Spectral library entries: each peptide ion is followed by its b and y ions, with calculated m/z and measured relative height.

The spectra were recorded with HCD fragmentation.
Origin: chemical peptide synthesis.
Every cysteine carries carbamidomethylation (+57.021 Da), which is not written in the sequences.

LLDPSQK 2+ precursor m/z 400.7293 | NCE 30
147.1128: 6 [y1]
227.1754: 25 [b2]
342.2024: 4 [b3]
344.1872: 5 [y6²⁺]
459.2562: 20 [y4]
574.2831: 100 [y5]
687.3672: 30 [y6]

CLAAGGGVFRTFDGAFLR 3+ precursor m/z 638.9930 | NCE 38
175.1190: 52 [y1]
274.1220: 39 [b2]
288.2030: 7 [y2]
345.1591: 47 [b3]
413.2163: 2 [y7²⁺]
435.2714: 3 [y3]
541.7907: 3 [y9²⁺]
563.3300: 68 [y5]
615.3250: 4 [y10²⁺]
678.3569: 3 [y6]
693.3699: 6 [y12²⁺]
721.8806: 7 [y13²⁺]
750.3913: 48 [y14²⁺]
785.9099: 56 [y15²⁺]
821.4285: 100 [y16²⁺]
825.4254: 8 [y7]
877.9705: 11 [y17²⁺]
926.4730: 14 [y8]

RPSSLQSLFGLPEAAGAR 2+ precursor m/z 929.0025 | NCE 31
175.1190: 91 [y1]
254.1611: 17 [b2]
428.2252: 12 [b4]
445.2518: 100 [y5]
541.3093: 10 [b5]
669.3679: 10 [b6]
841.4526: 31 [y9]
869.4839: 19 [b8]
988.5211: 20 [y10]
1016.5524: 15 [b9]
1073.5739: 19 [b10]
1186.6578: 72 [b11]
1188.6372: 36 [y12]
1316.6957: 12 [y13]
1412.7533: 51 [b13]
1603.8439: 12 [y16]
1682.8860: 20 [b17]
1700.8966: 48 [y17]

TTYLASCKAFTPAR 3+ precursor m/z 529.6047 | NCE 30
172.1080: 1 [y3²⁺]
203.1026: 25 [b2]
246.1561: 1 [y2]
343.2088: 20 [y3]
366.1660: 6 [b3]
395.7321: 4 [y7²⁺]
444.2565: 17 [y4]
475.7475: 10 [y8²⁺]
519.2635: 29 [y9²⁺]
554.7820: 68 [y10²⁺]
591.3250: 29 [y5]
611.3240: 53 [y11²⁺]
662.3621: 47 [y6]
692.8557: 100 [y12²⁺]
743.3796: 14 [y13²⁺]
790.4570: 15 [y7]
950.4877: 8 [y8]
996.4819: 1 [b9]
1037.5197: 12 [y9]
1108.5568: 16 [y10]

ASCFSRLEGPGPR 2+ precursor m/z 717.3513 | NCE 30
175.1190: 22 [y1]
319.1071: 6 [b3]
329.1932: 4 [y3]
426.2459: 8 [y4]
483.2674: 100 [y5]
558.3015: 6 [y10²⁺]
612.3100: 17 [y6]
638.3168: 4 [y11²⁺]
725.3940: 19 [y7]
951.4353: 82 [b8]
1008.4567: 19 [b9]
1105.5095: 7 [b10]
1162.5310: 17 [b11]

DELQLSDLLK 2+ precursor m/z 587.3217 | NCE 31
147.1128: 10 [y1]
245.0768: 100 [b2]
260.1969: 9 [y2]
358.1609: 17 [b3]
373.2809: 9 [y3]
408.7449: 2 [y7²⁺]
465.2870: 5 [y8²⁺]
486.2195: 6 [b4]
488.3079: 7 [y4]
575.3399: 41 [y5]
599.3035: 2 [b5]
686.3356: 1 [b6]
688.4240: 77 [y6]
801.3625: 1 [b7]
816.4825: 44 [y7]
914.4465: 1 [b8]
929.5666: 30 [y8]
1058.6093: 1 [y9]